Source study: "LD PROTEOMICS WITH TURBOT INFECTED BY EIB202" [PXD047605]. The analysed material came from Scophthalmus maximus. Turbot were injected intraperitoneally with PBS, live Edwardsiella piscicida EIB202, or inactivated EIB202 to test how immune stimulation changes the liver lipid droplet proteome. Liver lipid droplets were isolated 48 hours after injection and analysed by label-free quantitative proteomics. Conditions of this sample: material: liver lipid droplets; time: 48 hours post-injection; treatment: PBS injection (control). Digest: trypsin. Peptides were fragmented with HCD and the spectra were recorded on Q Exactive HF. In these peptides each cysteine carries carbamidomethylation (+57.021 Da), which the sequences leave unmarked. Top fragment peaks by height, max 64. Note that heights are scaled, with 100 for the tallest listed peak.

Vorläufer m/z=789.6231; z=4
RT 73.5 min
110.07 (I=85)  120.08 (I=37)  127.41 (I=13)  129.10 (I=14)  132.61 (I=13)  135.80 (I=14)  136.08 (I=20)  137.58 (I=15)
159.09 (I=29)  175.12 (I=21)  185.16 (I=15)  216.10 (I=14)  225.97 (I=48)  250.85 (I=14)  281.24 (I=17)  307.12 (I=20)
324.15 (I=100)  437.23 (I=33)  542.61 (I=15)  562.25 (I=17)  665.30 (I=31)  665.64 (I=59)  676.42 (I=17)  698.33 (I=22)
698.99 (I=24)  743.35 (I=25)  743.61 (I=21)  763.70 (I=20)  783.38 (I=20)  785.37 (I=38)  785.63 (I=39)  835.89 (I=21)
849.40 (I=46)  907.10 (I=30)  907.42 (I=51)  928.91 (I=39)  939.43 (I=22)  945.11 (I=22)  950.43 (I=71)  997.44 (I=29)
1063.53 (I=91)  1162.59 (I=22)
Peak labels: y1 +R at 175.12; y4 +EEE at 562.25; y7 +SSL at 849.40; y8 +T at 950.43; y9 +L at 1063.53; y10 +V at 1162.59; y23(3+) at 907.10; b2 +WH at 324.15; b3 +I at 437.23; b15(2+) at 928.91; b16(2+) +H at 997.44; b16(3+) at 665.30; b17(3+) +V at 698.33; prec-NH3(4+) at 785.37; imm(H) at 110.07; imm(F) at 120.08; imm(W) at 159.09; b16(3+)+i at 665.64
Assignment: WHISSFEEQDAHELFHVLTSSLEEER
Confidence in the match: 90%
Modifications: none | Formula: C140H203N37O47 | Error: +0.0 ppm | Intensity explained: 61% | Cleavages seen: 9 of 25 | Precursor neutral mass: 3154.463 Da